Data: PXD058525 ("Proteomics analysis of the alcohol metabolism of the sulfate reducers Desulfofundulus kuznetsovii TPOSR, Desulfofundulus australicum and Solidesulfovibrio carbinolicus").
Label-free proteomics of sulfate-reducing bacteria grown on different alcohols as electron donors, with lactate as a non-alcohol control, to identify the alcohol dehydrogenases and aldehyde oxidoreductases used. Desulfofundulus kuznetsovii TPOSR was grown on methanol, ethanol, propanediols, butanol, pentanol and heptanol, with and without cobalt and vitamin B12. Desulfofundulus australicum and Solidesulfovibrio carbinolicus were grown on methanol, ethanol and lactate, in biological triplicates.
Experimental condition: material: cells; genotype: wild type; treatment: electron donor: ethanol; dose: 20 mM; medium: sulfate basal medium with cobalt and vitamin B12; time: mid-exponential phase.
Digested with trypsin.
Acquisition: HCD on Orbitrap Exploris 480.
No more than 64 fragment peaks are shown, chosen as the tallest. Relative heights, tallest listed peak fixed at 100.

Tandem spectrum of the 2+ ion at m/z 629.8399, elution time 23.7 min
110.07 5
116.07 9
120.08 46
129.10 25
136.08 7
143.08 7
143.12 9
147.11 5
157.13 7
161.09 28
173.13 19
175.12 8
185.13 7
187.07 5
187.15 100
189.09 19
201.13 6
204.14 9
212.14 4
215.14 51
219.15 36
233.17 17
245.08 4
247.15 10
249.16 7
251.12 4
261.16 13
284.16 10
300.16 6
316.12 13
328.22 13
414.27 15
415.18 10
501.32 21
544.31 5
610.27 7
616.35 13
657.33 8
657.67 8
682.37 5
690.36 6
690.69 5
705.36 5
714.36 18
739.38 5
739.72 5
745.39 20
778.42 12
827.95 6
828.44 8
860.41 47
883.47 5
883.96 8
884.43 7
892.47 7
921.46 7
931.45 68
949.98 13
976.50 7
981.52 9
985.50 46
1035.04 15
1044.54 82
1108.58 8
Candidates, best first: {"TILADEDGGLVR": 0.99}
Modified residues: none; Calculated monoisotopic mass: 1257.6565 Da; Precursor mass error: +7.0 ppm; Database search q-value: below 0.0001; Source protein: Integrase (C3Y92_20620, A0A4P6HQU1); Location: 68-79
Peaks accounted for: 157.13 internal LA-CO; 175.12 y1; 185.13 internal LA; 187.07 internal AD; 187.15 a2; 215.14 b2; 245.08 internal DE; 300.16 internal LAD; 316.12 internal ADE; 328.22 b3; 501.32 y5; 616.35 y6; 745.39 y7; 860.41 y8; 931.45 y9; 1044.54 y10